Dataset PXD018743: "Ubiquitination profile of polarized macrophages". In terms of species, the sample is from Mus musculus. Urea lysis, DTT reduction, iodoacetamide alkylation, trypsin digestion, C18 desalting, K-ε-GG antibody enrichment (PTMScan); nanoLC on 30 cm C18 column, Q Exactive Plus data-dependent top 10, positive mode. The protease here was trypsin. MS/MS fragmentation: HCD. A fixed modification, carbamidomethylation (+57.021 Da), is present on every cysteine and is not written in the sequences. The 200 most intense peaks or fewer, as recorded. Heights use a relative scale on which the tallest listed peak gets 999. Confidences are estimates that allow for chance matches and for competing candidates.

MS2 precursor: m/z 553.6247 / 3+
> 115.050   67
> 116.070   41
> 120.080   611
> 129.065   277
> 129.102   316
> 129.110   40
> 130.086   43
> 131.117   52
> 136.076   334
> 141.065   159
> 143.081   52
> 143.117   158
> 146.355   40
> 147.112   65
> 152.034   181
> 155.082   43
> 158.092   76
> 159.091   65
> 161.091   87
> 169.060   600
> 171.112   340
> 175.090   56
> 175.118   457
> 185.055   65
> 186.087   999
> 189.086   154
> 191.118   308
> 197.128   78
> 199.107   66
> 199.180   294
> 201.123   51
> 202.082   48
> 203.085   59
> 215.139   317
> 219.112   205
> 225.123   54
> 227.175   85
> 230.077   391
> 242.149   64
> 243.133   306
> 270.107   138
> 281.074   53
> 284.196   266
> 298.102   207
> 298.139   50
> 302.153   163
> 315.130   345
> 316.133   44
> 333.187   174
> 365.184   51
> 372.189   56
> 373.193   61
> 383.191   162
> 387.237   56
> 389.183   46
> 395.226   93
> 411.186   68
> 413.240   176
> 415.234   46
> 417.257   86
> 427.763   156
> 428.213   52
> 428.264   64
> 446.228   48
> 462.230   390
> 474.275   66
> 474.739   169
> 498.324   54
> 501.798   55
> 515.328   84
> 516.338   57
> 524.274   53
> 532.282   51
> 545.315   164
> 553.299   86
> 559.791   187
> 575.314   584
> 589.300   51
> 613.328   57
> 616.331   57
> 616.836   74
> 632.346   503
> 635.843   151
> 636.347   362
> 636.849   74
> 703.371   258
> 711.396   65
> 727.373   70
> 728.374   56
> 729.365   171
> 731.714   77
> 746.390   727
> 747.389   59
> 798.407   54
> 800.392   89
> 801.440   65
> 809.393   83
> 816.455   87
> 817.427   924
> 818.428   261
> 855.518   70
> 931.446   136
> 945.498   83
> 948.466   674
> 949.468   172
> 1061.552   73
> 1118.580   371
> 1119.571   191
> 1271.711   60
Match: GQELIGLMANSQK(gg)R
Confidence: near certain, 99%
Other contenders: none close
Modifications: a diglycine remnant of ubiquitin on K13; Elemental formula: C68H119N23O23S; Monoisotopic mass: 1657.8570 Da; Share of listed intensity explained: 56%; Bonds covered: 12 of 13; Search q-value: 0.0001; Source protein: Synaptosomal-associated protein 47 (Snap47, Q8R570); Protein's organism: Mus musculus; Residues the ladder does not order: G1-Q2
Assigned peaks:
* 186.09 = b2
* 817.43 = y6
* 746.39 = y5
* 948.47 = y7
* 169.06 = b2-17
* 632.35 = y4
* 175.12 = y1
* 1118.58 = y9
* 315.13 = b3
* 171.11 = internal-IG
* 215.14 = internal-EL-28
* 243.13 = internal-EL
* 199.18 = internal-LI-28
* 284.20 = internal-LIG
* 818.43 = y6+i
* 298.10 = b3-17
* 559.79 = y9(2+)
* 413.24 = internal-ELIG
* 949.47 = y7+i
* 729.37 = y5-17
* 474.74 = y7(2+)
* 545.32 = y3
* 302.15 = internal-GLM
* 143.12 = internal-IG-28
* 931.45 = y7-17
* 800.39 = y6-17
* 417.26 = y2
* 227.18 = internal-LI
* 158.09 = a2
* 616.84 = y10(2+)+i
* 1061.55 = y8
* 411.19 = b4-17
* 711.40 = b7
* 373.19 = internal-GLMA
* 747.39 = y5+i
* 203.09 = internal-MA
* 616.33 = y10(2+)
* 175.09 = internal-MA-28
* 225.12 = internal-EL-18
* 524.27 = b5-17
* 428.21 = b4
* 365.18 = y5-17(2+)
* 202.08 = internal-NS
* 415.23 = internal-IGLM
* 316.13 = b3+i